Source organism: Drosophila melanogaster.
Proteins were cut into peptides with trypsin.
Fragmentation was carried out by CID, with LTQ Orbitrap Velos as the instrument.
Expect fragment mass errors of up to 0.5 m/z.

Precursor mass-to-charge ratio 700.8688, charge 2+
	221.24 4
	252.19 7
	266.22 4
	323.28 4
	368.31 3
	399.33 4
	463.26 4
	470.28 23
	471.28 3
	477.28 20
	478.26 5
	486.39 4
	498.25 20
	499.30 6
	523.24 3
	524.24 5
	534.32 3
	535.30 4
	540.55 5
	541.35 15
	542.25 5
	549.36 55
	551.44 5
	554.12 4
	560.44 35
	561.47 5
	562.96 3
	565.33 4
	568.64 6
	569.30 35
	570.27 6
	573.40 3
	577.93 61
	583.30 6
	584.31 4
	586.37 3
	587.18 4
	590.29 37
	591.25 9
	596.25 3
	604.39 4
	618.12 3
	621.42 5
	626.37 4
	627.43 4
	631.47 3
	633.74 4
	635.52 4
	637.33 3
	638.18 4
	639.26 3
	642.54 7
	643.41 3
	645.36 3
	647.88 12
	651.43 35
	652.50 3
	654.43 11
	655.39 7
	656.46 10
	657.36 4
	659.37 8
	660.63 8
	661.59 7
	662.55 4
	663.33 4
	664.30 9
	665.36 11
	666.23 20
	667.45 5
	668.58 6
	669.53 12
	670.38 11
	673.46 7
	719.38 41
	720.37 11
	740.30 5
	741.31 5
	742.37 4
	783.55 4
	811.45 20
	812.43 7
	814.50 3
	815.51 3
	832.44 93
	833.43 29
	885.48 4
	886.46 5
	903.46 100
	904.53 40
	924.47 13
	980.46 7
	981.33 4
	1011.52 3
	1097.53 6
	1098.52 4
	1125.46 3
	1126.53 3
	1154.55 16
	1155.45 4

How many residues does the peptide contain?
Residue count: 12.

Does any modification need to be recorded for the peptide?
Yes, this peptide carries carbamidomethylation on H4.

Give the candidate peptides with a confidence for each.
1. VFGH(cam)ALEISNTR (90%)

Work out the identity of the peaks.
477.28 -> y4, 590.29 -> y5, 719.38 -> y6, 832.44 -> y7, 903.46 -> y8, 549.36 -> y9(2+), 1154.55 -> y10, 577.93 -> y10(2+), 651.43 -> y11(2+), 498.25 -> b4, 569.30 -> b5, 811.45 -> b7, 924.47 -> b8, 1011.52 -> b9, 814.50 -> y7-H2O, 885.48 -> y8-H2O, 886.46 -> y8-NH3, 664.30 -> b6-H2O, 665.36 -> b6-NH3, 470.28 -> a4, 541.35 -> a5, 478.26 -> y4 isotope, 499.30 -> b4 isotope, 570.27 -> b5 isotope, 591.25 -> y5 isotope, 720.37 -> y6 isotope, 812.43 -> b7 isotope, 833.43 -> y7 isotope, 904.53 -> y8 isotope, 1155.45 -> y10 isotope

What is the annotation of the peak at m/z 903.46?
You are looking at y8 at m/z 903.46, which corresponds to the last 8 residues (ALEISNTR), charge 1+.

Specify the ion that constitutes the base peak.
m/z 903.46 is labelled y8, which refers to the last 8 residues (ALEISNTR), charge 1+.